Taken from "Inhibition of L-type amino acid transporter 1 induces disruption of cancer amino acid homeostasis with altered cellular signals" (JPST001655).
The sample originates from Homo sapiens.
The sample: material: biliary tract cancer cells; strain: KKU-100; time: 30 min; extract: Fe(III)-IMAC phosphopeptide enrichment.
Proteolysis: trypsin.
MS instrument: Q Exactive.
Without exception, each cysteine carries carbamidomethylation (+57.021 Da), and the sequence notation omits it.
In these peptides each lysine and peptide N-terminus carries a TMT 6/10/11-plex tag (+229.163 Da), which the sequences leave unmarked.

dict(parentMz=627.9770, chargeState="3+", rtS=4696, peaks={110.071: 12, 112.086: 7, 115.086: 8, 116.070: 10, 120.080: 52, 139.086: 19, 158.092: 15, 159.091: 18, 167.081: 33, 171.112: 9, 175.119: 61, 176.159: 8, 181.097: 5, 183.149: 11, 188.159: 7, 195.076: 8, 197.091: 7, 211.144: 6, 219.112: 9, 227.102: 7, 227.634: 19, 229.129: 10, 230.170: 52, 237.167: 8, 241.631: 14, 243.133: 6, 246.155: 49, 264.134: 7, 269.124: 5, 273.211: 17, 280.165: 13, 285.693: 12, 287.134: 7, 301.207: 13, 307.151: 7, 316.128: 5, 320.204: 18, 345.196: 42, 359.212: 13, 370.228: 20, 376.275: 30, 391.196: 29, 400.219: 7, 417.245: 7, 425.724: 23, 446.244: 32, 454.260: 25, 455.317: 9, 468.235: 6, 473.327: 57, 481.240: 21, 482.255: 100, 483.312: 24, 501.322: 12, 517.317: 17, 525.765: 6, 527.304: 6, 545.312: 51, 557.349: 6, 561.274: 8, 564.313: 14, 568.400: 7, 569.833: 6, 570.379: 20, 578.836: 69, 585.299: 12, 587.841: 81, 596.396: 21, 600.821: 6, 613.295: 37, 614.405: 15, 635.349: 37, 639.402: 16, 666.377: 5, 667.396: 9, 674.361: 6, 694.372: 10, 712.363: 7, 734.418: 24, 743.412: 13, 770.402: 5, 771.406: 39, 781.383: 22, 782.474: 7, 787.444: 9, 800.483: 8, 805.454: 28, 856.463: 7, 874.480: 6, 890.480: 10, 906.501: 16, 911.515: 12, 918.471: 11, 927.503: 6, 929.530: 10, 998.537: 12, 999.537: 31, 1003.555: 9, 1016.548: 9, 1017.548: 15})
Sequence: DHMVS[Phospho]PTAVAFLER 0.99
Modified residues: phosphorylation on S5
Chemical formula: C77[13C]4H130N20[15N]O26PS
Explained intensity: 36%
Backbone bonds with an ion: 12 of 13
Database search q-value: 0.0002
Protein: Syntaxin-10 (STX10, O60499)
Position in protein: 104-117
Precursor neutral mass: 1880.909 Da
Fragment annotation:
| m/z | ion |
|---|---|
| 482.255 | b2 |
| 175.119 | y1 |
| 120.080 | F immonium |
| 230.170 | cleaved tag |
| 345.196 | b1 |
| 613.295 | b3 |
| 635.349 | y5 |
| 391.196 | b5-H3PO4++ |
| 805.454 | y7 |
| 454.260 | a2 |
| 734.418 | y6 |
| 781.383 | b5-H3PO4 |
| 906.501 | y8 |
| 158.092 | y1-NH3 |
| 241.631 | b2++ |
| 564.313 | y4 |
| 110.071 | H immonium |
| 585.299 | a3 |
| 1003.555 | y9 |
| 787.444 | y7-H2O |
| 287.134 | y2-NH3 |
| 307.151 | b3++ |
| 712.363 | b4 |
| 400.219 | y3-NH3 |
| 112.086 | R-NH3 immonium |
| 417.245 | y3 |
| 525.765 | b8-H3PO4++ |